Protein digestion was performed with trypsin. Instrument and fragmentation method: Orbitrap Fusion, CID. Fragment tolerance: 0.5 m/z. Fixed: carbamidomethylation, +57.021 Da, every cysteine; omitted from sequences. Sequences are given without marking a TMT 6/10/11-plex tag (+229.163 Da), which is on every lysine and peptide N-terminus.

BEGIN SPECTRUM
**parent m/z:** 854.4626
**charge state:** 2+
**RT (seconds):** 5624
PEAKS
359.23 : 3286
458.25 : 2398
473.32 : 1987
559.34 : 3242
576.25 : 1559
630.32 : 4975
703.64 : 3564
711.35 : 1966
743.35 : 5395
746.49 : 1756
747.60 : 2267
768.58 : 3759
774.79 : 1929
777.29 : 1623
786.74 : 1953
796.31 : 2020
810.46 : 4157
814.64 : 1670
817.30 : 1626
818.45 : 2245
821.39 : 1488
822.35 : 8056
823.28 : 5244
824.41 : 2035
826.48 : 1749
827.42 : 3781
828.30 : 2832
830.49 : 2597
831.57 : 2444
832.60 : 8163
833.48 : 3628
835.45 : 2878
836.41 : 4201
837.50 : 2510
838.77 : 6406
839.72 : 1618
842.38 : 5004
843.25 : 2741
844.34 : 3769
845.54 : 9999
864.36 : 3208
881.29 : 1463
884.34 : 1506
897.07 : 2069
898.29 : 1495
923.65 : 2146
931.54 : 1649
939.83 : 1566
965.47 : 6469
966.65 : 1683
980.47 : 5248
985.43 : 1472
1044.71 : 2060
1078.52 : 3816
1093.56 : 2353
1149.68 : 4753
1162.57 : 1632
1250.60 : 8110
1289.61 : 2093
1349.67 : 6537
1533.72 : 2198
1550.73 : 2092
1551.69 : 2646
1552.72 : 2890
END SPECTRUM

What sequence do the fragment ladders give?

The neutral mass is 1706.911 Da for the 2+ precursor at m/z 854.4626.

From the C-terminus, the y series, with water plus one proton (19.018) as its origin:
y 777.29: +758.27 = a gap that this step does not resolve
y 864.36: +87.07 = S
y 965.47: +101.11 = T
y 1078.52: +113.05 = L/I
y 1149.68: +71.16 = A
y 1250.60: +100.92 = T
y 1349.67: +99.07 = V
What is left from the last y ion to MH+: 358.25 = E with the terminal +229.16

Reading from the N-terminal end, the b series starts at a proton (1.007):
b1 359.23: +358.22 = E with the terminal +229.16
b2 458.25: +99.02 = V
b3 559.34: +101.09 = T
b4 630.32: +70.98 = A
b5 743.35: +113.03 = L/I
b6 844.34: +100.99 = T
b7 931.54: +87.20 = S
b 1289.61: +358.07 = a gap that this step does not resolve
b 1533.72: +244.11 = maybe D + E, or F + P, or L/I + M, or M(+15.99) + P; order not shown
How far from the last b ion to MH+ minus water? 156.19 = R

Combined: EVTALTS[358.07 Da][244.11 Da]R. These steps give only the mass of each gap. Each L may be isoleucine.

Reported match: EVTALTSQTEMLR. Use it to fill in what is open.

- QTE: calculated 358.149, observed 358.07
- ML: calculated 244.125, observed 244.11
Its calculated mass is 1706.908 Da, and the precursor gives 1706.911.

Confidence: high, 99%
Peaks accounted for:
| m/z | ion |
|---|---|
| 359.23 | b1 |
| 458.25 | b2 |
| 559.34 | b3 |
| 630.32 | b4 |
| 743.35 | b5 |
| 777.29 | y6 |
| 826.48 | b6-18 |
| 844.34 | b6 |
| 845.54 | parent-18^2 |
| 864.36 | y7 |
| 931.54 | b7 |
| 965.47 | y8 |
| 966.65 | y8 13C |
| 1078.52 | y9 |
| 1149.68 | y10 |
| 1250.60 | y11 |
| 1289.61 | b10 |
| 1349.67 | y12 |
| 1533.72 | b12 |